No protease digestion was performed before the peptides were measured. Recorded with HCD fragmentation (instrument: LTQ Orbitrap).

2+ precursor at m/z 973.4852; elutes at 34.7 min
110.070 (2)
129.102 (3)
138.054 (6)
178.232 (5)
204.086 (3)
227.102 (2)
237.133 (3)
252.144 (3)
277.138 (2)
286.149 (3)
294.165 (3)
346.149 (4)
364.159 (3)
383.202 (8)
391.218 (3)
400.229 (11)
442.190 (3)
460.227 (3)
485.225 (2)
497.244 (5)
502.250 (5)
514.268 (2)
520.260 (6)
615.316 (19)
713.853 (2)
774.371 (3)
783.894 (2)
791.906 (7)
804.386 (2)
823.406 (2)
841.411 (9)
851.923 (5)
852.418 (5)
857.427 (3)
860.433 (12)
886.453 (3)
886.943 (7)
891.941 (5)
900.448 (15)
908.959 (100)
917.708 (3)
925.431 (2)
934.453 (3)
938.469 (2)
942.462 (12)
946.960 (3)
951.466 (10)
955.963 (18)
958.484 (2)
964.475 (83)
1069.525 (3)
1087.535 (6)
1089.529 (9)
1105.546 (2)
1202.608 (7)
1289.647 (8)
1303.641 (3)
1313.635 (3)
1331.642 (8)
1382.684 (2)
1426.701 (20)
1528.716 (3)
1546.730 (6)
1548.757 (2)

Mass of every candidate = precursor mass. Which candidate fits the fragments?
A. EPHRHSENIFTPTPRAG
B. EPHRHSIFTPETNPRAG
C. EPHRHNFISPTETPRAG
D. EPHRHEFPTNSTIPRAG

Option B. For the b and y ions, the match counts are 13 for A, 21 for B, 12 for C and 12 for D.

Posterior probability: 99%
Fragment matches: 908.959 [y16²⁺] | 964.475 [prec-H2O²⁺] | 1426.701 [y13] | 615.316 [y6] | 900.448 [b15²⁺] | 942.462 [y9] | 860.433 [y15²⁺] | 400.229 [y4] | 841.411 [y8] | 1089.529 [y10] | 1331.642 [b11] | 1289.647 [y12] | 383.202 [y4-NH3] | 791.906 [y14²⁺] | 1202.608 [b10] | 1546.730 [b13] | 520.260 [b4] | 1087.535 [b9-H2O] | 852.418 [y15-NH3²⁺ 13C] | 502.250 [b4-H2O] | 891.941 [b15-NH3²⁺] | 497.244 [y5-NH3] | 851.923 [y15-NH3²⁺] | 346.149 [b3-H2O] | 1528.716 [b13-H2O] | 286.149 [y3-NH3] | 391.218 [internal PHR] | 1303.641 [a11] | 1313.635 [b11-H2O] | 294.165 [internal HR] | 442.190 [internal PETN] | 857.427 [b7] | 364.159 [b3] | 1105.546 [b9] | 227.102 [b2] | 823.406 [y8-H2O] | 925.431 [y9-NH3] | 514.268 [y5] | 110.070 [imm(H)] | 713.853 [y13²⁺]